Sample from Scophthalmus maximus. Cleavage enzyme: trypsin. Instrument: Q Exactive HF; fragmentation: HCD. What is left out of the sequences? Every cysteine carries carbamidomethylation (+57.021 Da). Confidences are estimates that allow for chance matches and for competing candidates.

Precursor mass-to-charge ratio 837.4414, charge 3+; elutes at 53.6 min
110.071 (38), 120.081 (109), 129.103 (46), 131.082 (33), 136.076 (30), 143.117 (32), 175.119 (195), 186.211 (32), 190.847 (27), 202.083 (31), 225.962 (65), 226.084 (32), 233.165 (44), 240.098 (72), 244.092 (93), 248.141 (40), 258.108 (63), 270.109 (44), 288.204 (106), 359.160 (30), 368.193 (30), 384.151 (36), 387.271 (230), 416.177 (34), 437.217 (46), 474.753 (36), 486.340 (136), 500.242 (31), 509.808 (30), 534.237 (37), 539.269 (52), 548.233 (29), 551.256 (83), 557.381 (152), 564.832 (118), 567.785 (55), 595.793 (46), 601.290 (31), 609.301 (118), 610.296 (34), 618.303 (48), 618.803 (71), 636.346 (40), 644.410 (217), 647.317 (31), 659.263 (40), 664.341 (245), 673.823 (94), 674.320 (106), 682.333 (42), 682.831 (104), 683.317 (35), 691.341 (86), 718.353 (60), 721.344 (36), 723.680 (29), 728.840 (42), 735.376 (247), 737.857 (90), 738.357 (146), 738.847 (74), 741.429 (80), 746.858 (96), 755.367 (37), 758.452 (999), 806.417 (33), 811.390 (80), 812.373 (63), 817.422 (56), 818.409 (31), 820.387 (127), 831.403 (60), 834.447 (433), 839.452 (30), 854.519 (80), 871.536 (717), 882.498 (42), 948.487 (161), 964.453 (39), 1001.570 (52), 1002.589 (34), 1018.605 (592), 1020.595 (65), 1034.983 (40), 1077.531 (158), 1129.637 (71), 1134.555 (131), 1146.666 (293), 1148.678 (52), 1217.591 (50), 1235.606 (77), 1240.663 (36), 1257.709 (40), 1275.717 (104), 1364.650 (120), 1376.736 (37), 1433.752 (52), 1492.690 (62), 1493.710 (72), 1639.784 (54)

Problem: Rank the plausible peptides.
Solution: LGEHNIAVNEGTEQFINSAVVIR
Conf.: firm, 99%

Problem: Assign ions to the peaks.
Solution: {"y7": 758.452, "y8": 871.536, "y9": 1018.605, "b8": 834.447, "y10": 1146.666, "b7": 735.376, "b6": 664.341, "y3": 387.271, "y6": 644.410, "y1": 175.119, "b9": 948.487, "b10": 1077.531, "y5": 557.381, "b14-H2O 2+ 13C": 738.357, "y4": 486.340, "b11": 1134.555, "b15 2+": 820.387, "b13": 1364.650, "b12-H2O 2+": 609.301, "y10-H2O 2+": 564.832, "F immonium": 120.081, "y2": 288.204, "b13-NH3 2+": 674.320, "y11": 1275.717, "b13 2+": 682.831, "b14 2+": 746.858, "b13-H2O 2+": 673.823, "internal NE": 244.092, "b14-H2O 2+": 737.857, "b5": 551.256, "y8-NH3": 854.519, "y7-NH3": 741.429, "b15-H2O 2+": 811.390, "b12": 1235.606, "internal EQ-H2O": 240.098, "y10-NH3": 1129.637, "b12 2+ 13C": 618.803, "internal EQ": 258.108, "b14": 1492.690, "b7-NH3": 718.353, "b8-NH3": 817.422, "b11 2+": 567.785, "b15": 1639.784, "b10 2+": 539.269, "y13": 1433.752, "y9-NH3": 1001.570, "b12-H2O": 1217.591, "b12 2+": 618.303, "b4": 437.217, "y11-H2O": 1257.709, "a6": 636.346, "H immonium": 110.071, "b5-NH3": 534.237, "y12": 1376.736, "b9 2+": 474.753, "internal GTEQ": 416.177, "a2": 143.117, "internal NE-H2O": 226.084, "b6-NH3": 647.317, "internal NS": 202.083, "b7 2+": 368.193, "y9 2+": 509.808}